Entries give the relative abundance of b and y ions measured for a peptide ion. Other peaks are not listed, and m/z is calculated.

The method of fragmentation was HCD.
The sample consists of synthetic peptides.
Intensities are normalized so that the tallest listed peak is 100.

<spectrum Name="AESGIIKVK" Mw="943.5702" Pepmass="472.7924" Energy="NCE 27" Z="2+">
<mass_to_charge>147.113 201.087 246.181 288.119 329.237 345.140 372.753 374.276 437.274 458.225 487.360 571.309 600.444 657.466 744.498 798.472 873.540</mass_to_charge>
<relInt>8 60 5 7 1 4 35 9 13 5 20 2 6 21 100 6 4</relInt>
<label>"y1" "b2" "y2" "b3" "y6++" "b4" "y7++" "y3" "y8++" "b5" "y4" "b6" "y5" "y6" "y7" "b8" "y8"</label>
</spectrum>

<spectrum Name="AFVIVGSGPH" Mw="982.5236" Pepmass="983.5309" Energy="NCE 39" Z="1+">
<mass_to_charge>156.077 219.113 253.130 310.151 318.181 397.183 431.265 454.204 553.273 666.357 765.425</mass_to_charge>
<relInt>53 100 48 30 71 19 6 29 13 3 1</relInt>
<label>"y1" "b2" "y2" "y3" "b3" "y4" "b4" "y5" "y6" "y7" "y8"</label>
</spectrum>

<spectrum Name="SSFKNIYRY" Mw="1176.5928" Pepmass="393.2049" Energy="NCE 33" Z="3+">
<mass_to_charge>175.071 182.081 307.668 338.182 339.184 428.737 501.246 545.788 564.278 614.330 728.373 856.468</mass_to_charge>
<relInt>14 31 2 34 4 16 65 4 10 33 100 20</relInt>
<label>"b2" "y1" "y4++" "y2" "b6++" "y6++" "y3" "y8++" "b5" "y4" "y5" "y6"</label>
</spectrum>

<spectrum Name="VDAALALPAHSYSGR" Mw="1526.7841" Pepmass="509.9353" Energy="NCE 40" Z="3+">
<mass_to_charge>175.119 215.103 232.140 286.140 319.172 353.667 357.177 389.186 437.712 482.236 494.254 529.773 569.268 706.327 777.364 874.417 987.501 1058.538 1171.622</mass_to_charge>
<relInt>6 69 2 35 6 49 5 13 56 12 8 1 42 20 17 100 9 11 1</relInt>
<label>"y1" "b2" "y2" "b3" "y3" "y6++" "b4" "y7++" "y8++" "y4" "y9++" "y10++" "y5" "y6" "y7" "y8" "y9" "y10" "y11"</label>
</spectrum>

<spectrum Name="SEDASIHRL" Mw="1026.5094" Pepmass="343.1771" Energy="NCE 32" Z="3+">
<mass_to_charge>132.102 213.135 217.082 269.677 288.203 313.193 332.109 348.711 425.262 538.346 625.378 696.415 811.442</mass_to_charge>
<relInt>4 18 12 8 43 13 1 6 100 32 52 10 3</relInt>
<label>"y1" "y3++" "b2" "y4++" "y2" "y5++" "b3" "y6++" "y3" "y4" "y5" "y6" "y7"</label>
</spectrum>

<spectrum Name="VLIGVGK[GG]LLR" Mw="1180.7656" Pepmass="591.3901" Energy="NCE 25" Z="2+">
<mass_to_charge>175.119 213.160 288.203 326.244 383.265 401.287 428.772 482.334 485.314 541.856 643.425 700.446 781.493 799.515 856.536 894.577 969.620 1007.661</mass_to_charge>
<relInt>16 62 8 12 12 7 9 12 100 12 8 52 3 27 99 4 63 7</relInt>
<label>"y1" "b2" "y2" "b3" "b4" "y3" "y7++" "b5" "y8++" "y9++" "y4" "y5" "b7" "y6" "y7" "b8" "y8" "b9"</label>
</spectrum>

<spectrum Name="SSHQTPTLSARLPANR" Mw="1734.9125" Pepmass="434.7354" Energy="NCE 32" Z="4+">
<mass_to_charge>175.071 175.119 229.130 271.122 312.130 319.648 360.199 363.722 370.172 399.241 440.189 442.757 457.252 499.299 541.237 549.823 570.336 598.349 739.337</mass_to_charge>
<relInt>1 9 3 2 8 4 4 1 1 15 9 100 15 64 18 35 8 18 3</relInt>
<label>"b2" "y1" "y4++" "b5++" "b3" "b6++" "y3" "y6++" "b7++" "y7++" "b4" "y8++" "y4" "y9++" "b5" "y10++" "y5" "y11++" "b7"</label>
</spectrum>

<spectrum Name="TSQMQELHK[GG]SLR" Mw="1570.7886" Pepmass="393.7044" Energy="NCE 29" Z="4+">
<mass_to_charge>175.119 189.087 288.203 309.190 317.146 375.235 377.720 419.224 434.262 448.186 498.783 562.812 617.373 628.332 754.432 867.516 996.559</mass_to_charge>
<relInt>58 36 20 9 29 81 100 5 42 17 37 31 91 59 51 22 15</relInt>
<label>"y1" "b2" "y2" "y4++" "b3" "y3" "y5++" "y9+++" "y6++" "b4" "y7++" "y8++" "y4" "y9++" "y5" "y6" "y7"</label>
</spectrum>

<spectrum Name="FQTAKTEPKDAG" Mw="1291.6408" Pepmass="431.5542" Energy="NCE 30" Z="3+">
<mass_to_charge>147.076 244.129 262.103 276.134 359.174 377.182 390.198 423.222 458.740 487.251 509.264 573.293 573.793 616.294 717.341 845.436 916.473</mass_to_charge>
<relInt>9 9 7 31 4 8 10 34 16 100 74 14 10 9 32 12 6</relInt>
<label>"y2" "y5++" "y3" "b2" "y7++" "b3" "y4" "y8++" "y9++" "y5" "y10++" "y11++" "b10++" "y6" "y7" "y8" "y9"</label>
</spectrum>

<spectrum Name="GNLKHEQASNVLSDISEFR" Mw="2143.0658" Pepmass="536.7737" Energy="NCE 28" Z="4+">
<mass_to_charge>172.072 175.119 269.635 322.187 326.177 451.230 460.241 483.244 483.748 538.262 540.265 589.799 590.304 646.341 651.346 689.857 747.371 766.373 807.411 853.405 878.448 965.480 966.489 1079.523</mass_to_charge>
<relInt>2 3 2 14 3 11 5 6 2 72 55 100 57 13 20 4 31 19 3 63 3 2 2 2</relInt>
<label>"b2" "y1" "y4++" "y2" "y5++" "y3" "b13+++" "b9++" "y8++" "y4" "b10++" "b11++" "y10++" "b12++" "y5" "b13++" "b14++" "y6" "b7" "y7" "b8" "b9" "y8" "b10"</label>
</spectrum>

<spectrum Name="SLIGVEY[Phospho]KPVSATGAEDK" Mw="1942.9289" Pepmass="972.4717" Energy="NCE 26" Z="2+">
<mass_to_charge>147.113 201.123 262.140 314.207 371.229 391.182 470.297 519.241 599.340 620.289 691.326 737.827 778.358 787.361 815.872 842.370 872.414 899.419 970.465 974.479 1102.574 1166.586 1324.655 1345.604 1474.646 1630.736 1797.831</mass_to_charge>
<relInt>6 13 12 5 21 10 6 11 6 18 5 15 39 14 100 14 89 6 16 67 20 27 6 17 24 11 5</relInt>
<label>"y1" "b2" "y2" "b3" "b4" "y3" "b5" "y5" "b6" "y6" "y7" "y13++" "y8" "y14++" "y15++" "b7" "y16++" "b17++" "b8" "y10" "y11" "b10" "b12" "y12" "y13" "y15" "b17"</label>
</spectrum>